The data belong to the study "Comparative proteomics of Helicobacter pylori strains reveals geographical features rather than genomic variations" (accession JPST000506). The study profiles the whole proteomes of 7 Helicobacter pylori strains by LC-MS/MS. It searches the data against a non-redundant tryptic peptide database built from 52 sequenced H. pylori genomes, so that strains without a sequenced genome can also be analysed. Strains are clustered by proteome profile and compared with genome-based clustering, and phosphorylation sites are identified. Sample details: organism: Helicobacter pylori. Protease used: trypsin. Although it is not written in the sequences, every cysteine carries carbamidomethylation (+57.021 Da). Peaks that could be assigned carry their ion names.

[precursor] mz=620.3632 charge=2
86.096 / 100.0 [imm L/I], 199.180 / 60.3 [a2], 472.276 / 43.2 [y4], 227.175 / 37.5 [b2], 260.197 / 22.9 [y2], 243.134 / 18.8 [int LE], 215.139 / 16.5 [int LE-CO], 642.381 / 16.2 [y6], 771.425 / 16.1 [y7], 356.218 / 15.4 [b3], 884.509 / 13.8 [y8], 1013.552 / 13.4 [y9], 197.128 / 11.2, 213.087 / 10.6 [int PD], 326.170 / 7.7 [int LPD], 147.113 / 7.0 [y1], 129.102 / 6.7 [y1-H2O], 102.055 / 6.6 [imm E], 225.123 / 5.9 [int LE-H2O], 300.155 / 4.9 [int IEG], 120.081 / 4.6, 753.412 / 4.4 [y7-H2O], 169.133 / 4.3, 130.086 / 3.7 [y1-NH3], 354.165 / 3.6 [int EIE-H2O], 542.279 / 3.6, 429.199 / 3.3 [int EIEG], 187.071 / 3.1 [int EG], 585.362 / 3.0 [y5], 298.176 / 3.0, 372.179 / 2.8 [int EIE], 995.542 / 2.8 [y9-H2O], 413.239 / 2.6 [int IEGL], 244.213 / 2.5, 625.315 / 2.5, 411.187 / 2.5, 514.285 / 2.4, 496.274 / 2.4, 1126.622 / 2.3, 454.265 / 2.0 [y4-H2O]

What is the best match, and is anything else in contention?
ILEIEGLPDIK, probability 99%

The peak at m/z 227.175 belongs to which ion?
The peak at m/z 227.175 comes from b2, that is, the first 2 residues (IL), charge 1+.

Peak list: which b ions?
b2 and b3.